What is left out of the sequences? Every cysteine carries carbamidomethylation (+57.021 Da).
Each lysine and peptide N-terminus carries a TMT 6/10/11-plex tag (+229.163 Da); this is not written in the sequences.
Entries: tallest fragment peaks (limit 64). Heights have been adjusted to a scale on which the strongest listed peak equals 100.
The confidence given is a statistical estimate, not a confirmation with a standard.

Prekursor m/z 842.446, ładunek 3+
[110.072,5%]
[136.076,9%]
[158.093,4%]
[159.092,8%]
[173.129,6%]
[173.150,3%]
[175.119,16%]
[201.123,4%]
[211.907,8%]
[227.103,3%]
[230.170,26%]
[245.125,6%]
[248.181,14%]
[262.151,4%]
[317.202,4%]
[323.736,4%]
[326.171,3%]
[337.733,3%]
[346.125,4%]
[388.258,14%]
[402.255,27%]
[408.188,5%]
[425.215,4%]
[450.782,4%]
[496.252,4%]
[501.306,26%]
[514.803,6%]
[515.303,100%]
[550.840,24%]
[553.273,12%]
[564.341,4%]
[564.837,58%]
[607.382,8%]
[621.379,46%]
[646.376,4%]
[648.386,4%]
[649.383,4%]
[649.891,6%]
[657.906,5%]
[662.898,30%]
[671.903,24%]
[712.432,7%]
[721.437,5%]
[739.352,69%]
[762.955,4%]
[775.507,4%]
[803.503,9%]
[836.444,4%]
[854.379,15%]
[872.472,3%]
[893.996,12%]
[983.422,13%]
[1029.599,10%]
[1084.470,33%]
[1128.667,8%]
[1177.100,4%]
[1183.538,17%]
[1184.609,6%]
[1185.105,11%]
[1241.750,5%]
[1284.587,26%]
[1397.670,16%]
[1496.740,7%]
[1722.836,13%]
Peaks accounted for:
y1	175.119
y2	262.151
y3	425.215
y4	496.252
y5	553.273
y6	739.352
y7	854.379
y8	983.422
y9	1084.470
y10	1183.538
y11	1284.587
y12	1397.670
y13	1496.740
y15	1722.836
b1	317.202
b2^2+	337.733
b3	803.503
b3^2+	402.255
b4^2+	450.782
b5	1029.599
b5^2+	515.303
b6	1128.667
b6^2+	564.837
b7	1241.750
b7^2+	621.379
b8^2+	671.903
b9^2+	721.437
b12^2+	893.996
y1-17	158.093
y2-17	245.125
y3-17	408.188
b8-18^2+	662.898
b9-18^2+	712.432
b10-18^2+	762.955
a3	775.507
prec-18^3+	836.444
TV-28 internal	173.129
TV internal	201.123
EP internal	227.103
PEV internal	326.171
TED internal	346.125
immonium Y	136.076
immonium W	159.092
cleaved tag	230.170
Proposed peptide: SKEPEVLTVTEDWGAYSR
Confidence: 0.99
Modified residues: only the fixed ones; Chemical formula: C107[13C]8H179N25[15N]2O36; Matched intensity: 81%; Cleavages seen: 17 of 17; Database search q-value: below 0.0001; Measured neutral mass: 2524.316 Da; Order taken from the database: none

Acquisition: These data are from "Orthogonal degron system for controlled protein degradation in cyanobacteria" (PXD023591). Derived from Synechococcus elongatus PCC 7942 = FACHB-805. Sample conditions: strain: PCC 7942; method: TMT labelling, nanoLC-MS/MS Q Exactive HF-X, HCD DDA; mixed conditions: uninduced, 2 h induced, 4 h induced degron system (3 replicates each). Digestion was done with trypsin.